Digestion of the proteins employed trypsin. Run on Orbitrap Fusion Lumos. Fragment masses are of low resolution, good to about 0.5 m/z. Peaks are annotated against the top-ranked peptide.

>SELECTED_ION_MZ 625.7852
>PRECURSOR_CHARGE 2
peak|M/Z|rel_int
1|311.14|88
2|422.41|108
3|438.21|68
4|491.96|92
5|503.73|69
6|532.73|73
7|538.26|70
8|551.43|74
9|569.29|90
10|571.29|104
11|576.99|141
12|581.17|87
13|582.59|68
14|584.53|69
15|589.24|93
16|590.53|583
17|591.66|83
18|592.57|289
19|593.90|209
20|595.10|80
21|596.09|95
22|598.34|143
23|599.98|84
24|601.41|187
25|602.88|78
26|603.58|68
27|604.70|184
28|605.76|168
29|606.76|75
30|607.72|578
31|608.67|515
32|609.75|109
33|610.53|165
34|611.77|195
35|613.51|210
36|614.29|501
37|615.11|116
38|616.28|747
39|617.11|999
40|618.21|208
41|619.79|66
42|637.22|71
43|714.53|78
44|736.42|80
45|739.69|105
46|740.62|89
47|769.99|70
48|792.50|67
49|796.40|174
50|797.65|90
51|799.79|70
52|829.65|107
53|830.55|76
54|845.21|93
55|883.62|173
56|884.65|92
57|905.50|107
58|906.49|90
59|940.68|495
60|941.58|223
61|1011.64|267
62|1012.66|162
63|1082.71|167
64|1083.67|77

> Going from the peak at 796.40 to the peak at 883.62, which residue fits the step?
They sit 87.22 apart, and that matches serine (S) (residue mass 87.03).

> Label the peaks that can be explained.
422.41 -> y(3), 796.40 -> y(7), 883.62 -> y(8), 940.68 -> y(9), 1011.64 -> y(10), 1082.71 -> y(11), 590.53 -> y(12)^2+, 714.53 -> b(9), 829.65 -> b(10), 617.11 -> precursor-18^2+, 884.65 -> y(8) 13C, 941.58 -> y(9) 13C, 1012.66 -> y(10) 13C, 1083.67 -> y(11) 13C

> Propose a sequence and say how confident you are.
{"APAAGSGSDDFQK": "very high"}

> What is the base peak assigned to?
The ion precursor-18^2+ accounts for m/z 617.11: the whole peptide after loss of water.

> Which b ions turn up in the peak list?
b9 and b10.